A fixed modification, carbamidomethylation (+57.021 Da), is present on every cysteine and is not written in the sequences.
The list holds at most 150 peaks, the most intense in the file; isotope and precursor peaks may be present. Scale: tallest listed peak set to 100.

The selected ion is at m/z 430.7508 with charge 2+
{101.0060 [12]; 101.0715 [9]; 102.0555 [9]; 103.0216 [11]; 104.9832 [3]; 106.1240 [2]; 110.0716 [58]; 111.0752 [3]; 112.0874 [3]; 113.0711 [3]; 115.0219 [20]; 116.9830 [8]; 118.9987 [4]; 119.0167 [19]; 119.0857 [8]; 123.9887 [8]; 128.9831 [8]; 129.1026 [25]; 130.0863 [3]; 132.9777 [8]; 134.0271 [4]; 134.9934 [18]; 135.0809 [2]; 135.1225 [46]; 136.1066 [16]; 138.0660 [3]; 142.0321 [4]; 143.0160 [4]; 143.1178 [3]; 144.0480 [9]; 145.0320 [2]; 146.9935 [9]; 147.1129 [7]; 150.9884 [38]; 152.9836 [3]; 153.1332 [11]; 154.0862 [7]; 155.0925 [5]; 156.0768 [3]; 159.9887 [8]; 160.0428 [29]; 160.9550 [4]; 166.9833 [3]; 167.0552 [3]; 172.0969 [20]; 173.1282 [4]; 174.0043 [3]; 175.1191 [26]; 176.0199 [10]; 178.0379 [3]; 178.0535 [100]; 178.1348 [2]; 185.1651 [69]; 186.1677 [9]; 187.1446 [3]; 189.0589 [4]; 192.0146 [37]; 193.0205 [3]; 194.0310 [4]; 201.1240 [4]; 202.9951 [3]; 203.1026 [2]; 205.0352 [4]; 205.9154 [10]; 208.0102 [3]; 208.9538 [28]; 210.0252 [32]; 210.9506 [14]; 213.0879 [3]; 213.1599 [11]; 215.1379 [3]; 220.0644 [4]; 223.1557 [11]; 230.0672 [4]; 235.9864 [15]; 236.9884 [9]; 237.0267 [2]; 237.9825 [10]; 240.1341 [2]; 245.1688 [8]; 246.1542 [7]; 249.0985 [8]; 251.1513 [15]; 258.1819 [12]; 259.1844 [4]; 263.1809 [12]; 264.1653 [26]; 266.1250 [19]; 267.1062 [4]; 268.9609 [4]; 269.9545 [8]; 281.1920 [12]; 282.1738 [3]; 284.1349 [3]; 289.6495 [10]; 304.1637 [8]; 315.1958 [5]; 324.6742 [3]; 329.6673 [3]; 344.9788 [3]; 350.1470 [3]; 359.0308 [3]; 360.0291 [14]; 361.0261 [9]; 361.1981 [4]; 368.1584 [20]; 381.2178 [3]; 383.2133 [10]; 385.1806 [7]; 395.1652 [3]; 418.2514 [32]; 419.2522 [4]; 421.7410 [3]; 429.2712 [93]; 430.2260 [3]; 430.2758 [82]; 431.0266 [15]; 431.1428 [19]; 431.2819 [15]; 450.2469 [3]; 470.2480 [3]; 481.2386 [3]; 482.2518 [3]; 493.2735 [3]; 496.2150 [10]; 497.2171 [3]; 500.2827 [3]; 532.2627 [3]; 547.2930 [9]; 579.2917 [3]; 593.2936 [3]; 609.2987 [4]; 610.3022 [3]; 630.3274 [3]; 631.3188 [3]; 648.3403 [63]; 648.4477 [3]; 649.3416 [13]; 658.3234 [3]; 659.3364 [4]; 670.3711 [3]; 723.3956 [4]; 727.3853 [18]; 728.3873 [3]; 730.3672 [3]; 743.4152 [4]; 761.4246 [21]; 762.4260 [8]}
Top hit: VLTEHQK[+6.0201]
Estimated probability: 0.99
Modified residues: a heavy SILAC label on K7; Formula: C31[13C]6H63N11O12; Theoretical neutral mass: 859.4859 Da; Precursor error: +1.3 ppm; Backbone bonds with an ion: 6 of 6; Protein match: Telomere-associated protein RIF1 (Rif1, Q6PR54); Species: Mus musculus
Interpreted peaks: 153.1332 [y1], 281.1920 [y2], 418.2514 [y3], 547.2930 [y4], 648.3403 [y5], 324.6742 [y5^2], 761.4246 [y6], 381.2178 [y6^2], 213.1599 [b2], 135.1225 [y1-H2O], 136.1066 [y1-NH3], 263.1809 [y2-H2O], 264.1653 [y2-NH3], 630.3274 [y5-H2O], 631.3188 [y5-NH3], 743.4152 [y6-H2O], 185.1651 [a2], 421.7410 [precursor-H2O^2], 350.1470 [internal TEH-H2O], 368.1584 [internal TEH], 395.1652 [internal EHQ], 481.2386 [internal LTEH], 496.2150 [internal TEHQ], 101.0715 [Imm-Q], 102.0555 [Imm-E], 110.0716 [Imm-H], 111.0752 [Imm-H M+1], 186.1677 [a2 M+1], 419.2522 [y3 M+1], 497.2171 [internal TEHQ M+1], 649.3416 [y5 M+1], 762.4260 [y6 M+1]

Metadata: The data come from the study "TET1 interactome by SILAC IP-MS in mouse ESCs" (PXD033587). This one is from Mus musculus. Experimental condition: material: embryonic stem cells; silac mix: Tet1 FLAG IP (light) vs empty vector IP (heavy). The peptides come from proteins digested with trypsin. Instrument: LTQ Orbitrap Velos (fragmentation by HCD).